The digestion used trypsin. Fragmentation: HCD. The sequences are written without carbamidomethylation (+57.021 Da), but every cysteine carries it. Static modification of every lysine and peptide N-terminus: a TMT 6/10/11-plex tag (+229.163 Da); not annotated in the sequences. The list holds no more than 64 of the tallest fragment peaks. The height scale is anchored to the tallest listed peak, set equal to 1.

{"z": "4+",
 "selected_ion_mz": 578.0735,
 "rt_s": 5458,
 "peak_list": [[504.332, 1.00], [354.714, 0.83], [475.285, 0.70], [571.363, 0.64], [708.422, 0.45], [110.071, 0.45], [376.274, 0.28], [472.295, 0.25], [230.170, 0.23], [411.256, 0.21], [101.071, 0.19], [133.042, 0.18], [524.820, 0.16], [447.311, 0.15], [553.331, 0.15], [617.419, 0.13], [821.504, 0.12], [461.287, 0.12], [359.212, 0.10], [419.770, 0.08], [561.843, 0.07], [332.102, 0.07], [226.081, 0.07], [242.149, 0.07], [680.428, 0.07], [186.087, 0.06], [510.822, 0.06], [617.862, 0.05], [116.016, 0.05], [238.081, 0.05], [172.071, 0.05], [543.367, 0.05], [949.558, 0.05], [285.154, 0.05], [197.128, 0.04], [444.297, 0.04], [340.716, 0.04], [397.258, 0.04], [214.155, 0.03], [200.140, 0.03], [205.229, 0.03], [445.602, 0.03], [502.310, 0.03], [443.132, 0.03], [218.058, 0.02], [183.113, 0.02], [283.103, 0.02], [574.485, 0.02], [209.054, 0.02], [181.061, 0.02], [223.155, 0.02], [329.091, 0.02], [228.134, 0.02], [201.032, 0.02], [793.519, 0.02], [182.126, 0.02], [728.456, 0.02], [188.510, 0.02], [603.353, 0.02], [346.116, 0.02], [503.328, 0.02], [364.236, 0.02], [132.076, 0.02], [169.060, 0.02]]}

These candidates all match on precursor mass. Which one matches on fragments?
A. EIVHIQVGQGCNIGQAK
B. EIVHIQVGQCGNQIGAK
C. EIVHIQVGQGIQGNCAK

B, peptide EIVHIQVGQCGNQIGAK.

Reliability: confident, 99%
Peak assignments:
- Q immonium, 101.071
- H immonium, 110.071
- C(cam) immonium, 133.042
- internal-GN, 172.071
- internal-GQ, 186.087
- internal-QV-CO, 200.140
- internal-IQ-CO, 214.155
- internal-CG, 218.058
- internal-QV, 228.134
- cleaved tag, 230.170
- internal-IQ, 242.149
- internal-QVG, 285.154
- internal-CGN, 332.102
- internal-GQC, 346.116
- b4(2+), 354.714
- b1, 359.212
- y1, 376.274
- b5(2+), 411.256
- a2, 444.297
- y2, 447.311
- b2, 472.295
- b6(2+), 475.285
- y3, 504.332
- b7(2+), 524.820
- a3, 543.367
- b8(2+), 553.331
- b3, 571.363
- y4, 617.419
- a4, 680.428
- b4, 708.422
- a5, 793.519
- b5, 821.504
- b6, 949.558